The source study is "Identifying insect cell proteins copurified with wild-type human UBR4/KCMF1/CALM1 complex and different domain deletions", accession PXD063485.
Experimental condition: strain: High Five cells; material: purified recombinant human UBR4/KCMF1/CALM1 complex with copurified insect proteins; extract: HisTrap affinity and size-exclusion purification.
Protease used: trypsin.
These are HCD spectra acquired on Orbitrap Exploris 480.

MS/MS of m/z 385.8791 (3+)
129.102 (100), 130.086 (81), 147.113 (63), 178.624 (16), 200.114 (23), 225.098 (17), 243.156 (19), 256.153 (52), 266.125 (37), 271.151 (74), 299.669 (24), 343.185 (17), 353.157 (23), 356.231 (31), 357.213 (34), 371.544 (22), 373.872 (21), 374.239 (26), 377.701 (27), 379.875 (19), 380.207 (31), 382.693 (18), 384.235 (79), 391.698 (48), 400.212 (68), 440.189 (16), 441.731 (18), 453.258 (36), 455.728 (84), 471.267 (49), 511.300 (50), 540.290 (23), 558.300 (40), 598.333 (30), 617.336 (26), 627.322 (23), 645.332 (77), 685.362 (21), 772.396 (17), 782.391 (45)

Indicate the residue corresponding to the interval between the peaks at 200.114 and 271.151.
The residue matching the gap of 71.037 is alanine (A), residue mass 71.037.

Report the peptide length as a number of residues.
The peptide is 10 residues long.

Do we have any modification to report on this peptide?
Yes. The peptide carries the following: carbamylation on the N-terminus.

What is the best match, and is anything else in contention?
(carb)-RALSSSHQVK
Confidence in the match: strong, 90%

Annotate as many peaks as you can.
147.113 (y1), 374.239 (y3), 511.300 (y4), 256.153 (y4++), 598.333 (y5), 299.669 (y5++), 685.362 (y6), 343.185 (y6++), 772.396 (y7), 200.114 (b1), 271.151 (b2), 384.235 (b3), 471.267 (b4), 558.300 (b5), 645.332 (b6), 782.391 (b7), 391.698 (b7++), 455.728 (b8++), 129.102 (y1-H2O), 130.086 (y1-NH3), 356.231 (y3-H2O), 357.213 (y3-NH3), 453.258 (b4-H2O), 540.290 (b5-H2O), 627.322 (b6-H2O), 382.693 (b7-H2O++), 243.156 (a2), 617.336 (a6), 379.875 (precursor-H2O+++), 380.207 (precursor-NH3+++), 225.098 (internal-SH), 266.125 (internal-HQ), 353.157 (internal-SHQ), 440.189 (internal-SSHQ)

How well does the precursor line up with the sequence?
With a calculated m/z of 385.8791, the error comes to -0.1 ppm.

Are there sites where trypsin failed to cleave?
Missed cleavages: 1; C-terminal to R1.

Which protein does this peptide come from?
Endoplasmic reticulum chaperone BIP (LOC113494618, Q0MUU6), residues 299 to 308; number of other genes with the same peptide: 1.

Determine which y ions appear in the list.
y1, y3, y4, y5, y6 and y7.